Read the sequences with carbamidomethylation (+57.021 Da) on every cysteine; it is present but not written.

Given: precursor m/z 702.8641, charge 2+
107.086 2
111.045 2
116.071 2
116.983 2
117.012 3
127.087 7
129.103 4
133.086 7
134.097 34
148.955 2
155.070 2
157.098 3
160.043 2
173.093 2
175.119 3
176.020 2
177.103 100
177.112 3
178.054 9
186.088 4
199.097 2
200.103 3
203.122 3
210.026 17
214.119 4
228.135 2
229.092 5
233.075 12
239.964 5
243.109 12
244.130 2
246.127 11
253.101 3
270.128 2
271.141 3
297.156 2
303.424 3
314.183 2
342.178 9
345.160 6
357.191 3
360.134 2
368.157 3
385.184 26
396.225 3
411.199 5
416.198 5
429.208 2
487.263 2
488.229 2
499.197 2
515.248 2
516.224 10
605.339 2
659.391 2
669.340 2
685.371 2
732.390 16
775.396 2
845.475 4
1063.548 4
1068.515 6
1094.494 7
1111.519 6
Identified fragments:
129.103,y1-H2O
186.088,b2
243.109,b3
314.183,a4
342.178,b4
411.199,b5-H2O
429.208,b5
732.390,y8
845.475,y9
1063.548,y11
Rank 1: [+43.0058]-AAGVSMIPTSTGAAK (confidence 40%)
Precursor neutral mass: 1403.714 Da

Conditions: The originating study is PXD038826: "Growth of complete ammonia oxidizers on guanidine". The sample originates from Candidatus Nitrospira inopinata. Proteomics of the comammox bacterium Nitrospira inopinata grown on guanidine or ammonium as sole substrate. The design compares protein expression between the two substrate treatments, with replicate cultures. The sample was digested using trypsin. The spectra come from Q Exactive HF, and fragmentation was by HCD.